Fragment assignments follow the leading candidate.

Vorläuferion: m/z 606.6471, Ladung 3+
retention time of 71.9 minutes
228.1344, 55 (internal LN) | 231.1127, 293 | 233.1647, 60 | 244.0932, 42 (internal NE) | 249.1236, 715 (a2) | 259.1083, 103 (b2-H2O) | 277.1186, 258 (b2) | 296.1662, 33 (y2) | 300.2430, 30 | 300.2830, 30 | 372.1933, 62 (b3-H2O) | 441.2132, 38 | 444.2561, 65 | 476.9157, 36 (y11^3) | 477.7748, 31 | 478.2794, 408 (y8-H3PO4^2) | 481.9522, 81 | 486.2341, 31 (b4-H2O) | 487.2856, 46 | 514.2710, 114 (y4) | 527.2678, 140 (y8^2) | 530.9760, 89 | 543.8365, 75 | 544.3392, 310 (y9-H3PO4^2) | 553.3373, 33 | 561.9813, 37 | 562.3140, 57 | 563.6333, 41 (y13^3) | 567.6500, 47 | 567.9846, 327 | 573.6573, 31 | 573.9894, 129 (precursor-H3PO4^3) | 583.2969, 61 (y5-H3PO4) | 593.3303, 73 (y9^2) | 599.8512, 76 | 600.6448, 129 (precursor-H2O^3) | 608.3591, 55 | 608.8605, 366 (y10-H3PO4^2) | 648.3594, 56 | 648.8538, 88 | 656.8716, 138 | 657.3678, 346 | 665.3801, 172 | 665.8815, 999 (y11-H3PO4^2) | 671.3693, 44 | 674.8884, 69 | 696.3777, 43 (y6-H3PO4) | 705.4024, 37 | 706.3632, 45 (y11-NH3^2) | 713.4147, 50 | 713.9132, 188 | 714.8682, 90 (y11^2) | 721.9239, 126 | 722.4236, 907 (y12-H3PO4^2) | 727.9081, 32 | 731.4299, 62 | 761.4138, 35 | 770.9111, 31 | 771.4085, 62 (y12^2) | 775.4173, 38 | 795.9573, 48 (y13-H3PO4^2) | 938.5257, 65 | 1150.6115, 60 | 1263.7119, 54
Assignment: EFLNEK(+4)PR(+6)LS(ph)FADR(+6) - 0.99
Modifications: a SILAC label on K6, a heavy SILAC label on R8, phosphorylation on S10 and a heavy SILAC label on R14; Formula: C65[13C]12H117[2H]4N22O26P; Calculated monoisotopic mass: 1816.9214 Da; Precursor mass error: -1.0 ppm; Cleavages seen: 7 of 13; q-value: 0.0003; Protein: Protein kinase C theta type (PRKCQ, Q04759); Observed mass: 1816.919 Da; Residues the ladder does not order: N4-E5, P7-S10, F11-A12, D13-R14

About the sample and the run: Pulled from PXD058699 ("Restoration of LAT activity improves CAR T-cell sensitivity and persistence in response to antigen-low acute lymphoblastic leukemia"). The sample under study is from Homo sapiens. Experimental condition: strain: Jurkat (CD22BBz CAR clone) co-incubated with NALM6; material: cells; time: 15 min co-incubation; extract: phosphopeptides (TiO2 and Fe-NTA enrichment); fraction: high pH fraction 5. Digestion of the proteins employed trypsin. Data were collected with HCD fragmentation on Q Exactive HF-X.